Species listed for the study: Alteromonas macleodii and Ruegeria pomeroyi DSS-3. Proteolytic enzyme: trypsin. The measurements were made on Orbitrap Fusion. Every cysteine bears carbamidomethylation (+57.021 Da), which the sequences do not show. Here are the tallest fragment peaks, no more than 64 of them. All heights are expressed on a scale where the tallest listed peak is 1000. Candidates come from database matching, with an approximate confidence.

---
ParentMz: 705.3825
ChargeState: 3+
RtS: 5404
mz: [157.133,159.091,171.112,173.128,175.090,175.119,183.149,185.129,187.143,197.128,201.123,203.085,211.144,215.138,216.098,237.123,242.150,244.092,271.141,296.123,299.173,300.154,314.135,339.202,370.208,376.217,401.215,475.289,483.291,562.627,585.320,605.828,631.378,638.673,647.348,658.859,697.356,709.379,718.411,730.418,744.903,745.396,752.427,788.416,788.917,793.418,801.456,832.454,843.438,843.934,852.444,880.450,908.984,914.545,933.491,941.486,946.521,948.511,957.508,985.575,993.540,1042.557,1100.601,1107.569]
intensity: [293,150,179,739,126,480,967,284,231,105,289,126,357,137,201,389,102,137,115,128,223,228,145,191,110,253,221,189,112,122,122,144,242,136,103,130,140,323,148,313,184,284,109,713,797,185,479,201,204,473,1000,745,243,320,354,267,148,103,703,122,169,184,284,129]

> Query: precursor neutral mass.
2113.126 Da, found by subtracting 1.00728 from the m/z and multiplying the difference by 3.

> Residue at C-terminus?
Arginine (R)

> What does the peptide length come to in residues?
Peptide length = 19 residues.

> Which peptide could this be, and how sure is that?
TVPIQSATFSNPINAEIRR, 99%

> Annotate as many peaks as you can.
a2 173.128; y1 175.119; b2 201.123; internal-PIQ 339.202; y10^2 585.320; y17^3 638.673; y11^2 658.859; y12^2 709.379; y13^2 744.903; y14^2 788.416; y14^2 isotope 788.917; y15-H2O^2 843.438; y15-NH3^2 843.934; y15^2 852.444; y16^2 908.984; y17-H2O^2 948.511; y17^2 957.508
Probable co-eluting peptide: VAQALSSLPSEVTNSGVVTQK, 3+, precursor 705.71. Ions: b2 171.112; b3 299.173; b4 370.208; y3 376.217; y4 475.289; b5 483.291; y6 631.378; y7 718.411; y8 832.454